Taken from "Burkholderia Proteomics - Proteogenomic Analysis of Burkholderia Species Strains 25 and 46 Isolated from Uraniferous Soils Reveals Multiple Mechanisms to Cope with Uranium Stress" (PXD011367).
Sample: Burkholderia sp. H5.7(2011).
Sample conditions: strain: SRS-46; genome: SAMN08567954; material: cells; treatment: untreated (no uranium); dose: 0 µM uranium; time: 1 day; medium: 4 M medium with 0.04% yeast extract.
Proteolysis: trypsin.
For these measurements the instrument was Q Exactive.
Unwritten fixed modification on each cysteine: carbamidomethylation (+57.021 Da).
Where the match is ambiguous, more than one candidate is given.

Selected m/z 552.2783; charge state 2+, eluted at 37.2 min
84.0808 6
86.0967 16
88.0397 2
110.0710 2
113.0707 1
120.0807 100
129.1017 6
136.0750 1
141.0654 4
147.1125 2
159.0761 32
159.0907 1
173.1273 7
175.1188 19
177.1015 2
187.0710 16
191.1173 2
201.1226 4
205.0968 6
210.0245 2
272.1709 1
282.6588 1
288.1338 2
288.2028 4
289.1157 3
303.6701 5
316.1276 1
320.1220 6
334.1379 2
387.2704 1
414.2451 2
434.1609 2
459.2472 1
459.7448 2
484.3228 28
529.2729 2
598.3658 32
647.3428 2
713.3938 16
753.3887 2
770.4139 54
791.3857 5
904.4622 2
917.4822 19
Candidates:
#1 DAFGDNPVLR, firm
Mods: none
Elemental formula: C48H74N14O16
Monoisotopic mass: 1102.5407 Da
Precursor mass error: +1.2 ppm
Explained intensity: 85%
Bonds covered: 8 of 9
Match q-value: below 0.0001
Marked peaks:
| m/z | ion |
|---|---|
| 86.0967 | immonium L/I |
| 88.0397 | a1+ |
| 120.0807 | immonium F |
| 159.0761 | a2+ |
| 175.1188 | y1+ |
| 177.1015 | int. FG-CO |
| 187.0710 | b2+ |
| 205.0968 | int. FG |
| 288.2028 | y2+ |
| 316.1276 | b3-H2O+ |
| 320.1220 | int. FGD |
| 334.1379 | b3+ |
| 387.2704 | y3+ |
| 459.2472 | y8++ |
| 484.3228 | y4+ |
| 598.3658 | y5+ |
| 713.3938 | y6+ |
| 753.3887 | y7-NH3+ |
| 770.4139 | y7+ |
| 917.4822 | y8+ |